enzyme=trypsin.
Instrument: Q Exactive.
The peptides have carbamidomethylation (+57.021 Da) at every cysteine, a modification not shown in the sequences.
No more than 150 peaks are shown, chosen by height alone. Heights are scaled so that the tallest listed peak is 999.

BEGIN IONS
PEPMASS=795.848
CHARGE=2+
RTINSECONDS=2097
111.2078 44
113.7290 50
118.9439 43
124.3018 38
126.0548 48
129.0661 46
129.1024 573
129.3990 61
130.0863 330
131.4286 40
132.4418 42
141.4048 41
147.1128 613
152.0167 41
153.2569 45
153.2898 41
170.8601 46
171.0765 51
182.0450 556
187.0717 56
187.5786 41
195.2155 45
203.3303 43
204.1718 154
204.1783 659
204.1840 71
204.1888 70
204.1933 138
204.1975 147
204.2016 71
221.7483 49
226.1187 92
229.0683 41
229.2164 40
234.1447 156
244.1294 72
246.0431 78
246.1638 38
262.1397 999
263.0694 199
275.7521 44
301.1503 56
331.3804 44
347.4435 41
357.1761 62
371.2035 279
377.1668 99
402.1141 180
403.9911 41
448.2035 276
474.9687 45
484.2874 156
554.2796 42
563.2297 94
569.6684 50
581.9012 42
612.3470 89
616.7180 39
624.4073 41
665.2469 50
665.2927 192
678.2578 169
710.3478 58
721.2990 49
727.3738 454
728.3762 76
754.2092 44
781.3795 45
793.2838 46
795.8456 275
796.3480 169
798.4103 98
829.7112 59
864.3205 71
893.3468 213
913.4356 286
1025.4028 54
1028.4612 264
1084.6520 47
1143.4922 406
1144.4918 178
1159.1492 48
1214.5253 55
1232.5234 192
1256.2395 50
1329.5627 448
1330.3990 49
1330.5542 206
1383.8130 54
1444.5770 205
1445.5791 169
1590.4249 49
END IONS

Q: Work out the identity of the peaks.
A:
- y1+ +K, 147.1128
- y2+ +D, 262.1397
- y3+ +D, 377.1668
- y4+ +A, 448.2035
- y5+ +D, 563.2297
- y6+ +D, 678.2578
- y7+ +D, 793.2838
- y8+ +A, 864.3205
- b3+ +RVD, 371.2035
- b4+ +L, 484.2874
- b5+ +Q, 612.3470
- b6+ +D, 727.3738
- b7+ +A, 798.4103
- b8+ +D, 913.4356
- b9+ +D, 1028.4612
- b10+ +D, 1143.4922
- b11+ +A, 1214.5253
- b12+ +D, 1329.5627
- b13+ +D, 1444.5770
- y1-H2O+, 129.1024
- y1-NH3+, 130.0863
- y2-H2O+, 244.1294
- b6-NH3+, 710.3478
- b7-NH3+, 781.3795
- parent++, 795.8456
- internal DA, 187.0717
- internal DLQ, 357.1761
- b6+ M+1, 728.3762
- parent++ M+1, 796.3480
- b10+ M+1, 1144.4918
- b13+ M+1, 1445.5791

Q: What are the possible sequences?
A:
- RVDLQDADDDADDK	confident, 99%

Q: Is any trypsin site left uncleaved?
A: Cleavage did not occur after R1; the total is 1.

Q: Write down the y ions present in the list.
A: y1, y2, y3, y4, y5, y6, y7 and y8.

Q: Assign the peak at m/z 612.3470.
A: Peak at m/z 612.3470, assigned b5+: the first 5 residues (RVDLQ), charge 1+.

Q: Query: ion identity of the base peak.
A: The peak at m/z 262.1397 belongs to y2+, i.e. the last 2 residues (DK), charge 1+.